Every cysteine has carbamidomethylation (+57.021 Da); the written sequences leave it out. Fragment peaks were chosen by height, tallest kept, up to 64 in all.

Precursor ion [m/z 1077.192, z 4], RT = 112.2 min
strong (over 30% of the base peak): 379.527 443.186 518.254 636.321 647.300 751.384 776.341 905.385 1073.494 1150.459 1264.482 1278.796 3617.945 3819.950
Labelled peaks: y(4) 518.254 | y(5) 647.300 | b(15)++ 751.384 | y(6) 776.341 | y(7) 905.385 | b(21)-NH3++ 1073.494 | y(10) 1264.482
Best match: SGSGPIHISGQHLVMMEADQSFEEDDDEDDEEEEEDVR
ID confidence: possible
Runners-up: none in contention
Neutral mass: 4304.739 Da

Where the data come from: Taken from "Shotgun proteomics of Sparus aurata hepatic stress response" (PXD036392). Sampled organism(s): Sparus aurata. The digesting enzyme was trypsin. The mass spectrometer was Q Exactive.